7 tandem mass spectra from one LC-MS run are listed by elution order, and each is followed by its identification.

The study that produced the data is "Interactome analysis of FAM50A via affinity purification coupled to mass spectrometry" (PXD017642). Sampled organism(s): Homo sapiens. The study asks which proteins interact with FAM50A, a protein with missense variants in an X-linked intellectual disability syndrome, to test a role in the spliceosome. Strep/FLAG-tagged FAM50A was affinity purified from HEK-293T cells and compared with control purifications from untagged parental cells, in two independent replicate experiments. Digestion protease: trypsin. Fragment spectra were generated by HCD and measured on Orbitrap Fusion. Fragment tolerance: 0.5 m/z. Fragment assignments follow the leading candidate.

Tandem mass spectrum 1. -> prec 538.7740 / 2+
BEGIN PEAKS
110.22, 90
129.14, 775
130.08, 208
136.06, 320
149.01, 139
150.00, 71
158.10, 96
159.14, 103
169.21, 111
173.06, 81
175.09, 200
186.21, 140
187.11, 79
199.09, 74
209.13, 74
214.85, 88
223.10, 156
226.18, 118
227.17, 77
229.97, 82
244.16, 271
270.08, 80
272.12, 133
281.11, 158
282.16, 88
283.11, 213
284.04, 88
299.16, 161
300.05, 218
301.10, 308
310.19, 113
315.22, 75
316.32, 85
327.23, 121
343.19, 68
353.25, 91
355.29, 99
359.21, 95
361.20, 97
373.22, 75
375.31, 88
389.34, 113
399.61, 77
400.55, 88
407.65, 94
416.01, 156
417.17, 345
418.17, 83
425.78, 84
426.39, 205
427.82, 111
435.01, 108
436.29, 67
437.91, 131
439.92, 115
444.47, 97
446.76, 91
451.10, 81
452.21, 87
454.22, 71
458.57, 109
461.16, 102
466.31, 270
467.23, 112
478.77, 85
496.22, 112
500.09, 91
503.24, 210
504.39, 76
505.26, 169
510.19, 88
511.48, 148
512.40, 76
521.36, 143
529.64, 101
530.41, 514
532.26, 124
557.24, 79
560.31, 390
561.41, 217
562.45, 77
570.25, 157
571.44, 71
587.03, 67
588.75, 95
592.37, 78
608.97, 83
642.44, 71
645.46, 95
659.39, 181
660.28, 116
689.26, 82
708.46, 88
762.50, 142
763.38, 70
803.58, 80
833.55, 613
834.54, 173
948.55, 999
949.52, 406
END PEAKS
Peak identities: 175.09 y1 +R, 417.17 y3 +IE, 530.41 y4 +L, 659.39 y5 +E, 762.50 y6 +C, 833.55 y7 +A, 948.55 y8 +D, 244.16 b2 +KD, 315.22 b3 +A, 226.18 b2-18, 763.38 y6+i, 834.54 y7+i, 949.52 y8+i
Likeliest peptide: KDACELIER (0.90)

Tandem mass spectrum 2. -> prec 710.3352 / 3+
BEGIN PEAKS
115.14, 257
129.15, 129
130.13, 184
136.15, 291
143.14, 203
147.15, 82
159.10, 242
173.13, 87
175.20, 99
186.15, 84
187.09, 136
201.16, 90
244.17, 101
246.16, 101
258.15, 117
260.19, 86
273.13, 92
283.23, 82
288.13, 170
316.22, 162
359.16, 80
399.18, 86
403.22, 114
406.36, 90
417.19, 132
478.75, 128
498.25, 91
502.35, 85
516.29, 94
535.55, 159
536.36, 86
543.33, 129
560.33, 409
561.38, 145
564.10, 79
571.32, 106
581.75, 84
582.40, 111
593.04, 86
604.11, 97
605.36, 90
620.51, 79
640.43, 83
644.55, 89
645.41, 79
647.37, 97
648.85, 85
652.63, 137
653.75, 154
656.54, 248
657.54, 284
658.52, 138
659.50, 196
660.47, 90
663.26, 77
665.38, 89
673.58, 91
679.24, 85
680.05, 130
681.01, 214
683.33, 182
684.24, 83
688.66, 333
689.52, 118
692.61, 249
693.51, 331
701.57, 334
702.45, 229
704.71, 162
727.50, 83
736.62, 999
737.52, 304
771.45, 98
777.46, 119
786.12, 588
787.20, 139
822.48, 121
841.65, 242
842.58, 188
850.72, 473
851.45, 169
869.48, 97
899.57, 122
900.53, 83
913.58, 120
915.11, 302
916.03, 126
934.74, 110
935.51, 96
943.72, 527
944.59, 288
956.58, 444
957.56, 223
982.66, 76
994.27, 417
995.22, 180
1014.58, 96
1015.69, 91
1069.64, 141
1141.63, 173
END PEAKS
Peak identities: 147.15 y1 +K, 406.36 y3 +CR, 543.33 y4 +H, 656.54 y5 +L, 771.45 y6 +D, 899.57 y8 +GA, 956.58 y9 +G, 1069.64 y10 +L, 535.55 y10(2+), 593.04 y11(2+) +D, 657.54 y12(2+) +E, 736.62 y14(2+) +SA, 786.12 y15(2+) +V, 850.72 y16(2+) +E, 915.11 y17(2+) +E, 943.72 y18(2+) +G, 994.27 y19(2+) +T, 663.26 y19(3+), 143.14 b2 +AA, 244.17 b3 +T, 644.55 b14(2+), 680.05 b15(2+) +A, 129.15 y1-18, 283.23 b4-18, 115.14 a2, 727.50 b8-18 or y14-18(2+), 704.71 p-18(3+), 900.53 y8+i, 957.56 y9+i
Likeliest peptide: AATGEEVSAEDLGGADLHCRK (0.90)

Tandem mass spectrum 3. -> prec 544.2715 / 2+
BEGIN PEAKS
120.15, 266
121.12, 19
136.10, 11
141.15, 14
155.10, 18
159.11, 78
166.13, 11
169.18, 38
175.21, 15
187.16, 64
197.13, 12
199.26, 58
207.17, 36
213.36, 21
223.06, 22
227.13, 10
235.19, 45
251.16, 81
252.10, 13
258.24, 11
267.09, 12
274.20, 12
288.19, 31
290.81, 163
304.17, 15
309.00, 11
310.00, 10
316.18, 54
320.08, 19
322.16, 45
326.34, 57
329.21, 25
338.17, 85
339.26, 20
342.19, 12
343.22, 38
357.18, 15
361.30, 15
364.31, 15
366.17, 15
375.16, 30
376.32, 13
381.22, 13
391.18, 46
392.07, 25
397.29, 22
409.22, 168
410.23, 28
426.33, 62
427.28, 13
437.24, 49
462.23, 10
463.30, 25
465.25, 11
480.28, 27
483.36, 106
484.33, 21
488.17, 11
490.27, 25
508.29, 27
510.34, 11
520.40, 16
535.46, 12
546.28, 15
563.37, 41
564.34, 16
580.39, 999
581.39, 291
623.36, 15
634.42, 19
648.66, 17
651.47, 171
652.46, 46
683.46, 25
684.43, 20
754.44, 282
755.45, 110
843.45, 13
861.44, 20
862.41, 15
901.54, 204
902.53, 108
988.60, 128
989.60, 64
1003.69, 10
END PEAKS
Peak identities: 329.21 y3 +PGR, 426.33 y4 +P, 483.36 y5 +G, 580.39 y6 +P, 290.81 y6(2+), 651.47 y7 +A, 326.34 y7(2+), 754.44 y8 +C, 901.54 y9 +F, 988.60 y10 +S, 187.16 b2 +VS, 437.24 b4 +FC, 508.29 b5 +A, 563.37 y6-17, 169.18 b2-18, 316.18 b3-18, 490.27 b5-18, 159.11 a2, 409.22 a4, 480.28 a5, 120.15 immonium F, 427.28 y4+i, 484.33 y5+i, 564.34 y6-17+i, 581.39 y6+i, 652.46 y7+i, 755.45 y8+i, 902.53 y9+i, 989.60 y10+i
Likeliest peptide: VSFCAPGPPGR (0.90)

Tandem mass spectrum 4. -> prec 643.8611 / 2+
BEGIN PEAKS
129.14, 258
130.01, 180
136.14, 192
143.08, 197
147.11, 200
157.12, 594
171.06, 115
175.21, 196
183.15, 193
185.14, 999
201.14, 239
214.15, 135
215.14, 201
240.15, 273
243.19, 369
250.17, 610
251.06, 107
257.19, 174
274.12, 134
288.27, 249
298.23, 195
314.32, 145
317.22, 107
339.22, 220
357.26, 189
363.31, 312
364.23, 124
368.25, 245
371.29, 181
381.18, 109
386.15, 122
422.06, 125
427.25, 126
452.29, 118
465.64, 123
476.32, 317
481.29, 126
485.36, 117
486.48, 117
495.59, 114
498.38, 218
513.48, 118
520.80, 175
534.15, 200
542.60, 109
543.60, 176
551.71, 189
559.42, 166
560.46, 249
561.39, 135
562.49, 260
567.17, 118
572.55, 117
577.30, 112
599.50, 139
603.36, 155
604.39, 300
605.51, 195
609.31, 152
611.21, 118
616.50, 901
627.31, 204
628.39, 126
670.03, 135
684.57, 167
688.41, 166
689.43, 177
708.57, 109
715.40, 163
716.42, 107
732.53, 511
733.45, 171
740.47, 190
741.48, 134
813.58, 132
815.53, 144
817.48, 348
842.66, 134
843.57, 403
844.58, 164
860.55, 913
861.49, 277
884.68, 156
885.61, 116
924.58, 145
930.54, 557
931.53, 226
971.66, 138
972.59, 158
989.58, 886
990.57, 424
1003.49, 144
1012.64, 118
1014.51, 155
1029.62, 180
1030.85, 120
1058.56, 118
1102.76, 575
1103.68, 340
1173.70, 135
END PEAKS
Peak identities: 147.11 y1 +K, 250.17 y2 +C, 363.31 y3 +I, 476.32 y4 +L, 604.39 y5 +Q, 732.53 y6 +Q, 860.55 y7 +Q, 989.58 y8 +E, 1102.76 y9 +L, 1173.70 y10 +A, 185.14 b2 +LA, 298.23 b3 +L, 427.25 b4 +E, 924.58 b8, 129.14 y1-18, 972.59 y8-17, 157.12 a2, 733.45 y6+i, 861.49 y7+i, 990.57 y8+i, 1103.68 y9+i
Likeliest peptide: LALEQQQLICK (0.90)

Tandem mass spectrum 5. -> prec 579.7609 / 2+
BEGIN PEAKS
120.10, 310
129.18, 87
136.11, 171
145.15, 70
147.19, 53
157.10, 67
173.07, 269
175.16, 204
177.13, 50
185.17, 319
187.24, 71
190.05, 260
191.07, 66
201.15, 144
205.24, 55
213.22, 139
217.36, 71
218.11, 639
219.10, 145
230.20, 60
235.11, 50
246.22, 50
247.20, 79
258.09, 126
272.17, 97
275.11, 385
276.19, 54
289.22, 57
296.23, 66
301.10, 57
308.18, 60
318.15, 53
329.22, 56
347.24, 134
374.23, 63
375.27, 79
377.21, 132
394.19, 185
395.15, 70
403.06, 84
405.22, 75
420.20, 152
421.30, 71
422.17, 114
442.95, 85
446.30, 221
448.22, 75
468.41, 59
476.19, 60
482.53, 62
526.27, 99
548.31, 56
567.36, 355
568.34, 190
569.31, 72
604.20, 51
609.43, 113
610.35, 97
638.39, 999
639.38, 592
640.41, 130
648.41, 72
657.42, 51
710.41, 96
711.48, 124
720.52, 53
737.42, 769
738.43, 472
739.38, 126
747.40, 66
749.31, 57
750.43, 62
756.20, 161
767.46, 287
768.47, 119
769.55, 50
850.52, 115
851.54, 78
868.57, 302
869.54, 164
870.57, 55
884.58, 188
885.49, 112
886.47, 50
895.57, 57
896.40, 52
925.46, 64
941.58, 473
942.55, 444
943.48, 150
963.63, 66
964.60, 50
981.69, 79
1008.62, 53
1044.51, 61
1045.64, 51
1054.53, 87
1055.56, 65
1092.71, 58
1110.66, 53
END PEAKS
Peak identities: 175.16 y1 +R, 289.22 y2 +N, 420.20 y3 +M, 567.36 y4 +F, 638.39 y5 +A, 737.42 y6 +V, 884.58 y7 +F, 442.95 y7(2+), 941.58 y8 +G, 1044.51 y9 +C, 218.11 b2 +NC, 275.11 b3 +G, 422.17 b4 +F, 739.38 b7 +VAF, 157.10 y1-18, 272.17 y2-17, 201.15 b2-17, 258.09 b3-17, 405.22 b4-17, 190.05 a2, 247.20 a3, 394.19 a4, 120.10 immonium F, 738.43 y6+i, 885.49 y7+i, 1045.64 y9+i
Likeliest peptide: NCGFVAFMNR (0.90)

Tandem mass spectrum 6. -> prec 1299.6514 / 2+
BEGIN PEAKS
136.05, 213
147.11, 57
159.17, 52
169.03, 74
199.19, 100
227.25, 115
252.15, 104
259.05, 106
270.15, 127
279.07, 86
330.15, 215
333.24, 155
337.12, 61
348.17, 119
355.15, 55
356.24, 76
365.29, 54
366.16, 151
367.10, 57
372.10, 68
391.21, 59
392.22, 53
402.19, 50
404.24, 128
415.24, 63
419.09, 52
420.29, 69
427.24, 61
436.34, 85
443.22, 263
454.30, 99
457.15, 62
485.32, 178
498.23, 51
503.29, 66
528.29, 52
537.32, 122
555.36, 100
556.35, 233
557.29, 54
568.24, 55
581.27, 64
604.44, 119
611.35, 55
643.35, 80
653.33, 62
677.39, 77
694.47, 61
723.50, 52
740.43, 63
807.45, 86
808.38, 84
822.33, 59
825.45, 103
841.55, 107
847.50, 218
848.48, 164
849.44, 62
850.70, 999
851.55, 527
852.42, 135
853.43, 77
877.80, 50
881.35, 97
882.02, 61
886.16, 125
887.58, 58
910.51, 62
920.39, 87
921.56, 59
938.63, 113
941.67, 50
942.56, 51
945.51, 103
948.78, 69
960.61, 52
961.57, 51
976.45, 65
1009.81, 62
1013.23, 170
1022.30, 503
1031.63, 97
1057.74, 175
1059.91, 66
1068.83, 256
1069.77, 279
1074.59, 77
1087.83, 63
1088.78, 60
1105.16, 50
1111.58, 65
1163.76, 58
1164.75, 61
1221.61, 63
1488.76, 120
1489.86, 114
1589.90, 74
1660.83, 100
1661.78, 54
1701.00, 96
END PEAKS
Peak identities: 147.11 y1 +K, 420.29 y4 +CAV, 677.39 y6 +EQ, 945.51 y8 +HM, 1074.59 y9 +E, 1221.61 y10 +F, 1488.76 y13 +PAV, 1589.90 y14 +T, 1660.83 y15 +A, 1022.30 y19(2+), 1057.74 y20(2+) +A, 227.25 b2 +II, 356.24 b3 +E, 485.32 b4 +E, 556.35 b5 +A, 653.33 b6 +P, 825.45 b8 +AT, 938.63 b9 +I, 402.19 y4-18, 1013.23 y19-18(2+), 807.45 b8-18, 920.39 b9-18, 199.19 a2, 528.29 a5, 910.51 a9, 557.29 b5+i, 921.56 b9-18+i, 1489.86 y13+i, 1661.78 y15+i
Likeliest peptide: IIEEAPATIATPAVFEHMEQCAVK (0.90)

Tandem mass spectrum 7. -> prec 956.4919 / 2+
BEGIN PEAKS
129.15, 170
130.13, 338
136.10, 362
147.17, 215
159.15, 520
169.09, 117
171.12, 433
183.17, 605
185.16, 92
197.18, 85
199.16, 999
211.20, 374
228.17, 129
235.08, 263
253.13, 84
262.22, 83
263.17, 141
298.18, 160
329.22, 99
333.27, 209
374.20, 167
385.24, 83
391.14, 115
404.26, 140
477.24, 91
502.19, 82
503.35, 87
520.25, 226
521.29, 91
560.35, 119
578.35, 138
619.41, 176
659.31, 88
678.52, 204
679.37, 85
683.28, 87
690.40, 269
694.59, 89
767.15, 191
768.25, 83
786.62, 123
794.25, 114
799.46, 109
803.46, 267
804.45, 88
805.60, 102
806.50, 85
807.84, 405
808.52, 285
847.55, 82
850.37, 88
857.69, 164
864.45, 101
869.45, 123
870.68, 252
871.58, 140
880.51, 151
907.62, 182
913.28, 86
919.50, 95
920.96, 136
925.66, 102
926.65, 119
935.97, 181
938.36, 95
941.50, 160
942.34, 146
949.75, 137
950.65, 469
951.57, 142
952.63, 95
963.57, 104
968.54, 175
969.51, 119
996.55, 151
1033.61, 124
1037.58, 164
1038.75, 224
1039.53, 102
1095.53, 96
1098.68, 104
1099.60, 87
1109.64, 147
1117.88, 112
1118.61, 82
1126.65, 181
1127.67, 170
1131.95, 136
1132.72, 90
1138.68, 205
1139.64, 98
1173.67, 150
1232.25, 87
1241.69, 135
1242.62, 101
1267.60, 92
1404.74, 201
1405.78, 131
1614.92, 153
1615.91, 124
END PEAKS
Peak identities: 147.17 y1 +K, 262.22 y2 +D, 391.14 y3 +E, 520.25 y4 +E, 619.41 y5 +V, 690.40 y6 +A, 803.46 y7 +L, 950.65 y8 +F, 1037.58 y9 +S, 1138.68 y10 +T, 1241.69 y11 +C, 1404.74 y12 +Y, 1614.92 y14 +PI, 807.84 y14(2+), 199.16 b2 +VV, 298.18 b3 +V, 1109.64 b10, 129.15 y1-18, 130.13 y1-17, 374.20 y3-17, 171.12 a2, 847.55 a8, 136.10 immonium Y, 521.29 y4+i, 804.45 y7+i, 951.57 y8+i, 1139.64 y10+i, 1242.62 y11+i, 1405.78 y12+i, 1615.91 y14+i
Likeliest peptide: VVVPIYCTSFLAVEEDK (0.90)